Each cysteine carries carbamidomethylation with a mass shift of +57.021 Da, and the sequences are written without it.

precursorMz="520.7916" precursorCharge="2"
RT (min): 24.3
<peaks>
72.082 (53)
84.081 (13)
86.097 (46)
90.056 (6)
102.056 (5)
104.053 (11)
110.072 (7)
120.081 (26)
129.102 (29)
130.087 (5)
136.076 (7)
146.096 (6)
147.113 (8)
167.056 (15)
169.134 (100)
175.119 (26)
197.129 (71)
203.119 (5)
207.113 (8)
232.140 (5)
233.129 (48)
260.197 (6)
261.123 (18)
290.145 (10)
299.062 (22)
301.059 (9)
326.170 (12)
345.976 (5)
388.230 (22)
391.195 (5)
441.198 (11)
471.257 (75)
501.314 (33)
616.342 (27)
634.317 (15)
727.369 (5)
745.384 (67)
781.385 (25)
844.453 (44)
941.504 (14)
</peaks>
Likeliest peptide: VPVEDIGVGR
Match probability: 99%
Chemical formula: C45H77N13O15
Precursor error: +2.3 ppm
Explained intensity: 67%
Source protein: Polysaccharide biosynthesis/export protein (MXAN_1915, Q1DB14)
Position in protein: 176-185
Taxon: Myxococcus xanthus
Stretches of unproven order: G7-V8
Peak annotations:
immonium V: 72.082
immonium L/I: 86.097
immonium E: 102.056
a2: 169.134
y1: 175.119
b2: 197.129
y2: 232.140
internal PVE: 326.170
y4: 388.230
internal PVED: 441.198
y9++: 471.257
y5: 501.314
y6: 616.342
y7-H2O: 727.369
y7: 745.384
y8: 844.453
y9: 941.504

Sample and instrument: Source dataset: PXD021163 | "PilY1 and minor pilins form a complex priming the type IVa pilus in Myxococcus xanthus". In terms of species, the sample is from Myxococcus xanthus DK 1622. Sample details: strain: DK1622 derivative. The peptides result from digestion with trypsin. Data acquired on Q Exactive.